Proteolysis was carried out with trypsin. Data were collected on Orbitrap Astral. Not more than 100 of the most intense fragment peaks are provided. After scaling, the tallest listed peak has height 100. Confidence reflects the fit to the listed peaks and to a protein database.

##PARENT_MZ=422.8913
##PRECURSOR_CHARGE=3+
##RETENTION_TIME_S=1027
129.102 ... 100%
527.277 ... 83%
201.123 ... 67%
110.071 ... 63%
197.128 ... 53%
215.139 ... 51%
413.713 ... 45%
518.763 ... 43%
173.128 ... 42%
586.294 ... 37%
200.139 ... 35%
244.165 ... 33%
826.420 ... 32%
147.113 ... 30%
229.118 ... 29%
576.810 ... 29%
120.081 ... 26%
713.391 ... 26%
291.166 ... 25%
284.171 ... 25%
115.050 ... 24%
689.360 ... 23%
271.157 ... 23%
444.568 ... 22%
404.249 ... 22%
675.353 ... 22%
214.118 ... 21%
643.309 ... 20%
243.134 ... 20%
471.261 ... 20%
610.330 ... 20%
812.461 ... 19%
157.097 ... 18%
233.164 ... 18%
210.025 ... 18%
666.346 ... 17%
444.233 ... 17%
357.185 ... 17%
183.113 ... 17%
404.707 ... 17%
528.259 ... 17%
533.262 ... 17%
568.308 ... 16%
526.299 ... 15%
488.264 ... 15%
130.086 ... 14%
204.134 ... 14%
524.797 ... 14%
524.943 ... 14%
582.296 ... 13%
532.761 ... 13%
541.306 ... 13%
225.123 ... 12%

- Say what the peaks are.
  147.113 (y_1); 284.171 (y_2); 526.299 (y_4); 689.360 (y_5); 826.420 (y_6); 413.713 (y_6++); 527.277 (y_8++); 576.810 (y_9++); 115.050 (b_2); 214.118 (b_3); 129.102 (y_1-H2O); 130.086 (y_1-NH3); 404.707 (y_6-H2O++); 518.763 (y_8-NH3++); 528.259 (internal-NIHY); 110.071 (H immonium)

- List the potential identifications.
  GGVNIHYLEHK - 99%

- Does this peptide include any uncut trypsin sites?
  None.